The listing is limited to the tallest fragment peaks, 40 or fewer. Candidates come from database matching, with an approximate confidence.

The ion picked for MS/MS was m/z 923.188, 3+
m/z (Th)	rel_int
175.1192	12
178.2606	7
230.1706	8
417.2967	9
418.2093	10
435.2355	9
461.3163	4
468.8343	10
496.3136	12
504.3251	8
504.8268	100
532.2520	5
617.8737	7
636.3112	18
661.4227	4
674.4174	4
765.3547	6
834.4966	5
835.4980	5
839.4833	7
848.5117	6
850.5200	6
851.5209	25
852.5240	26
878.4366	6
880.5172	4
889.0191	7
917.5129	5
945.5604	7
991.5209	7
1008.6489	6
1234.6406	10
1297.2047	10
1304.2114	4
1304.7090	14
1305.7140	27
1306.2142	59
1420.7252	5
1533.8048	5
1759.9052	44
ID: (+304.21)-RK(+304.21)DPELWGSVLLESNPYR
Est. probability: 99%
Alternative assignments: none in contention
Modifications: a TMTpro tag on the N-terminus and a TMTpro tag on K2 | Molecular formula: C113[13C]14H201N29[15N]4O35 | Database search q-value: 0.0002 | Observed mass: 2766.542 Da
Annotated peaks: 175.1192 is y1; 418.2093 is y3-17; 435.2355 is y3; 461.3163 is b1; 496.3136 is b3-17^2+; 504.8268 is b3^2+; 532.2520 is y4-17; 617.8737 is b5^2+; 636.3112 is y5; 674.4174 is b6^2+; 765.3547 is y6; 839.4833 is b9^2+; 878.4366 is y7; 889.0191 is b10^2+; 917.5129 is precursor-17^3+; 945.5604 is b11^2+; 991.5209 is y8; 1008.6489 is b3; 1234.6406 is y11; 1420.7252 is y12; 1533.8048 is y13; 1759.9052 is y15

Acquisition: The sample derives from Mus musculus. The sample: material: heart. Protease: trypsin. The spectra come from Orbitrap Fusion Lumos, and fragmentation was by HCD.